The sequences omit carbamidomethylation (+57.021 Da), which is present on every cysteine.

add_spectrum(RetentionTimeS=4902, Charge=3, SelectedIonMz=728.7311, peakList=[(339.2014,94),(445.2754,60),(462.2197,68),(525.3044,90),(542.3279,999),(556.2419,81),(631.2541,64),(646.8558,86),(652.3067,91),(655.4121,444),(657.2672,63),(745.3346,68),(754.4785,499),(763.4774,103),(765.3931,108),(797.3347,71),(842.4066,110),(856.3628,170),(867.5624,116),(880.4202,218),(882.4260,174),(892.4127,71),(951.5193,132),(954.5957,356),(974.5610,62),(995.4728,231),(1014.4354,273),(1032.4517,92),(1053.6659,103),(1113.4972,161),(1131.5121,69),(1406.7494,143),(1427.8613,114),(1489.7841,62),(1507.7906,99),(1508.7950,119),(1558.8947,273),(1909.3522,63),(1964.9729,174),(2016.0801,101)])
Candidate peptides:
1) AQTSIDEETGVVSIVLPIQGK (0.90)
Mods: none
Elemental formula: C95H162N24O34
Monoisotopic mass: 2183.1685 Da
Mass error: +1.3 ppm
Bond coverage: 9 of 20
Protein match: trypsin (CFI, A0A8K9XLC9)
Residues whose order the peaks leave open: A1-E7, E8-G10, I18-K21
Assigned peaks: int. PIQ = 339.2014, y(4) = 445.2754, y(5)-NH3 = 525.3044, y(5) = 542.3279, y(6) = 655.4121, b(7) = 745.3346, y(7) = 754.4785, b(8)-H2O = 856.3628, y(8) = 867.5624, y(9) = 954.5957, b(10)-H2O = 1014.4354, b(10) = 1032.4517, y(10) = 1053.6659, b(11)-H2O = 1113.4972, b(11) = 1131.5121

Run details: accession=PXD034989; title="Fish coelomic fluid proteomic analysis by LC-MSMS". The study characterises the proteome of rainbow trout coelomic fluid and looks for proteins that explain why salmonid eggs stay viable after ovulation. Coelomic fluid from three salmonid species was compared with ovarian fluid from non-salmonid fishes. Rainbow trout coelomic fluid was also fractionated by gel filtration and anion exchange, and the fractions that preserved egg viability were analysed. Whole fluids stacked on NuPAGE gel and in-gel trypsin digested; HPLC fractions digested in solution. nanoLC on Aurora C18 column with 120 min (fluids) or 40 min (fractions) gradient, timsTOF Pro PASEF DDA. Protein cleavage by trypsin. The experiment used timsTOF Pro as its mass spectrometer.